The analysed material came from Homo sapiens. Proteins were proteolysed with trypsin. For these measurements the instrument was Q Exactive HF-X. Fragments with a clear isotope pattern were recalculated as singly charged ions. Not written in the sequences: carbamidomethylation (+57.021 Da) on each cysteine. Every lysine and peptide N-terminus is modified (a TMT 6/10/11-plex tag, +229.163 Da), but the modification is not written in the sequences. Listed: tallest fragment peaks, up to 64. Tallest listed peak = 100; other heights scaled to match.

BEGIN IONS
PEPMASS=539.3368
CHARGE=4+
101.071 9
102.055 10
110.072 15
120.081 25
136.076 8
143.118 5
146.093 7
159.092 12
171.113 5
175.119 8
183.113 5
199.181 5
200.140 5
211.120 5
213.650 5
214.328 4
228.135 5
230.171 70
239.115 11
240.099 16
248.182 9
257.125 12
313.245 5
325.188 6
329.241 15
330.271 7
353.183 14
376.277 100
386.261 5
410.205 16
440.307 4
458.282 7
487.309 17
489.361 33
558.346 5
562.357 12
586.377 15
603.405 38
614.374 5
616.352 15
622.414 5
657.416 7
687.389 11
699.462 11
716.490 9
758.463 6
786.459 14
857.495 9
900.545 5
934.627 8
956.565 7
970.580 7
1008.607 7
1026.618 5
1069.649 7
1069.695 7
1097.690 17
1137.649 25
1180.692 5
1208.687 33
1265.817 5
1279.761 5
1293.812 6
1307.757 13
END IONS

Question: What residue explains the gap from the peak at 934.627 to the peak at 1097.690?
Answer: A difference of 163.063 is observed; it matches tyrosine (Y), residue mass 163.063.

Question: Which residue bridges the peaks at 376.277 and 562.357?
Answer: Spacing 186.080 -> tryptophan (W), residue mass 186.079.

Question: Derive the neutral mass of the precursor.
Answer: 2153.318 Da [(m/z − 1.00728) × 4].

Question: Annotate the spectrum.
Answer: 376.277 y1; 230.171 tag ion; 1097.690 b5; 110.072 imm(H); 562.357 y2; 159.092 imm(W); 136.076 imm(Y); 934.627 b4; 1069.695 a5; 1293.812 b7; 1265.817 a7; 440.307 b2

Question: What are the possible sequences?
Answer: PLHKYPVWLWK (99%)

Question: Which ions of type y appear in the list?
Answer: y1 and y2.

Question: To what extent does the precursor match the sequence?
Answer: The error is +2.7 ppm relative to the theoretical m/z of 539.3353.

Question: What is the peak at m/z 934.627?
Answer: It is b4 at m/z 934.627: the first 4 residues (PLHK), charge 1+.